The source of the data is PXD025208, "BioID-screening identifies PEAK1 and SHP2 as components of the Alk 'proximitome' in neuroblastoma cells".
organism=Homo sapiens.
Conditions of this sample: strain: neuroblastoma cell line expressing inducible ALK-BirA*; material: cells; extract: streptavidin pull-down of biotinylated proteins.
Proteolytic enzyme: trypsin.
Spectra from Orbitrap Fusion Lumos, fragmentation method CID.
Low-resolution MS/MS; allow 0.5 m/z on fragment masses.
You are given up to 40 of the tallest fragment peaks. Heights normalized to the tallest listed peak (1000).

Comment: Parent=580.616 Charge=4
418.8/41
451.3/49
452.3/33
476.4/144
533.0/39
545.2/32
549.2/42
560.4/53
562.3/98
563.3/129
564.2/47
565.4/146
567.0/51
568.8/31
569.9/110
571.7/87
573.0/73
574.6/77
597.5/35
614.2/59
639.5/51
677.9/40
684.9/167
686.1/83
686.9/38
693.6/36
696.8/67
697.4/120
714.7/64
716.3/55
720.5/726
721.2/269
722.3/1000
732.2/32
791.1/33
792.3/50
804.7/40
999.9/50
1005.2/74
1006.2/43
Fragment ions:
451.3 y1+
565.4 y2+
684.9 y6++
476.4 b3++
533.0 b4++
597.5 b5++
Assignment: [TMTpro]-VK[TMTpro]DIEK[TMTpro]ENK[TMTpro]
Assignment confidence: probable
Monoisotopic mass: 2318.4316 Da
Bond coverage: 5 of 8
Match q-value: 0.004
Source protein: Girdin (CCDC88A, Q3V6T2)
Organism: Homo sapiens
Residues the ladder does not order: V1-D3, K6-E7